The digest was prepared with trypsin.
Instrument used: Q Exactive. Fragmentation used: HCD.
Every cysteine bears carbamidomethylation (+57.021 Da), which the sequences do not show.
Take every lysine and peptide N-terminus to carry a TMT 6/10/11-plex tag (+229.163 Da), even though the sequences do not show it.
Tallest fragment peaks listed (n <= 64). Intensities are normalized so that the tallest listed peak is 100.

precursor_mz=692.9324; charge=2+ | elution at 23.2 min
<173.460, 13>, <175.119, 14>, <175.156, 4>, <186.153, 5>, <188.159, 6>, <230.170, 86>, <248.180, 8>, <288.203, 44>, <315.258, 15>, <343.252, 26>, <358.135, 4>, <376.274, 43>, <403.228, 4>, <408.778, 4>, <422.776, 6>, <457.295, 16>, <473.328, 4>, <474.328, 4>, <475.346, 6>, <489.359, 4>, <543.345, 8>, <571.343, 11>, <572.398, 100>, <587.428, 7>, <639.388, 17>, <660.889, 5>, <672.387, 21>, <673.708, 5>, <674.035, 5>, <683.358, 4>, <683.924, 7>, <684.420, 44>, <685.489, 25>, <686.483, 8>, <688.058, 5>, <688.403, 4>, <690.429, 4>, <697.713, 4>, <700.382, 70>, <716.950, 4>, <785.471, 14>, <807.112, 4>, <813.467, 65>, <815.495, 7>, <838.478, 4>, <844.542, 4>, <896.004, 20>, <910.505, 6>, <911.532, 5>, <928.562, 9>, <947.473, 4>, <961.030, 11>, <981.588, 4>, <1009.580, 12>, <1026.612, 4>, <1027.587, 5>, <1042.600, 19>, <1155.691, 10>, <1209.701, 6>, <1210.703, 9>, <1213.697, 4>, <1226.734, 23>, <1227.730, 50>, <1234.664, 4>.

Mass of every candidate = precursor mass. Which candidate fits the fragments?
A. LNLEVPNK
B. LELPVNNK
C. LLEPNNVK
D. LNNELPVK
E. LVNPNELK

It is D, LNNELPVK. b and y ion matches: 7 for A, 5 for B, 6 for C, 13 for D and 5 for E.

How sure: near certain, 99%
Interpreted peaks: 376.274 = y1, 475.346 = y2, 572.398 = y3, 685.489 = y4, 928.562 = y6, 1042.600 = y7, 343.252 = b1, 457.295 = b2, 571.343 = b3, 700.382 = b4, 813.467 = b5, 910.505 = b6, 1009.580 = b7, 911.532 = y6-NH3, 683.358 = b4-NH3, 315.258 = a1, 543.345 = a3, 672.387 = a4, 785.471 = a5, 981.588 = a7, 683.924 = precursor-H2O++, 684.420 = precursor-NH3++, 358.135 = internal NNE, 230.170 = tag ion